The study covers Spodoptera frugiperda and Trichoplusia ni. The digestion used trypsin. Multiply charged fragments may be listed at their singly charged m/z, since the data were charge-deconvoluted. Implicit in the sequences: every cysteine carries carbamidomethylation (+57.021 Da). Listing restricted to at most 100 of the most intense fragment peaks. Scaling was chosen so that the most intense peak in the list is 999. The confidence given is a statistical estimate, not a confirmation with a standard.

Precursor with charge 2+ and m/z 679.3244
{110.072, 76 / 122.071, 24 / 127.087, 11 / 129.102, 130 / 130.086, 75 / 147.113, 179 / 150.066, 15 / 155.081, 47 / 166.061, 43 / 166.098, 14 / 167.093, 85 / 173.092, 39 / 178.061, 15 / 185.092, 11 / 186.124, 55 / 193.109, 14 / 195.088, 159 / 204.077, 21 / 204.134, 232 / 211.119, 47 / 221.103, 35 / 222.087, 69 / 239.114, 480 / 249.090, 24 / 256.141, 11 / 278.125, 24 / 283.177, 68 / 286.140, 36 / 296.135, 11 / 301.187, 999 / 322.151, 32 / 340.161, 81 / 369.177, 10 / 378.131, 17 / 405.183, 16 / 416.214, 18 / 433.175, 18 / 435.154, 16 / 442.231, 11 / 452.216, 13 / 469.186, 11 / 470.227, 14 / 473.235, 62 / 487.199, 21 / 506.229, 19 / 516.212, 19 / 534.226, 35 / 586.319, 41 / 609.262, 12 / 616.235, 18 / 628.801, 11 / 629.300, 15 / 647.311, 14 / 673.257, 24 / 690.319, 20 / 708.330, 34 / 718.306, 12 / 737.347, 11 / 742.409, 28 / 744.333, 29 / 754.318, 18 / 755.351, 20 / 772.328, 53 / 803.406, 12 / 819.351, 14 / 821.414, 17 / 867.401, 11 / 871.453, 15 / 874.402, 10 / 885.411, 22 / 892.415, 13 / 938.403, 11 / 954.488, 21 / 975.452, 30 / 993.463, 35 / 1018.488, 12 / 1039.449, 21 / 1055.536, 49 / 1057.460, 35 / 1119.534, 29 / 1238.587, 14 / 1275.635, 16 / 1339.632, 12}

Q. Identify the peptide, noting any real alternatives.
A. THTM(ox)EGVIGDPGK
Reliability: confident

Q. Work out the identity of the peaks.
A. 110.072 is immonium H | 127.087 is PG-CO internal | 129.102 is y1-H2O | 130.086 is y1-NH3 | 147.113 is y1 | 155.081 is PG internal | 186.124 is y2-H2O | 204.134 is y2 | 211.119 is a2 | 221.103 is b2-H2O | 239.114 is b2 | 249.090 is TM(ox) internal | 283.177 is y3-H2O | 286.140 is EGV internal | 301.187 is y3 | 322.151 is b3-H2O | 340.161 is b3 | 378.131 is TM(ox)E internal | 416.214 is y4 | 433.175 is M(ox)EGV internal | 435.154 is TM(ox)EG internal | 469.186 is b4-H2O | 473.235 is y5 | 487.199 is b4 | 586.319 is y6 | 609.262 is b6-CH4SO | 616.235 is b5 | 628.801 is y12^2+ | 629.300 is y12^2+ isotope | 673.257 is b6 | 708.330 is b7-CH4SO | 742.409 is y8 | 744.333 is a7 | 754.318 is b7-H2O | 772.328 is b7 | 821.414 is b8-CH4SO | 867.401 is b8-H2O | 871.453 is y9 | 885.411 is b8 | 954.488 is y10-CH4SO | 993.463 is b10-CH4SO | 1018.488 is y10 | 1039.449 is b10-H2O | 1055.536 is y11-CH4SO | 1057.460 is b10 | 1119.534 is y11 | 1238.587 is y12-H2O

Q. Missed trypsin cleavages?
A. Missed sites: 0.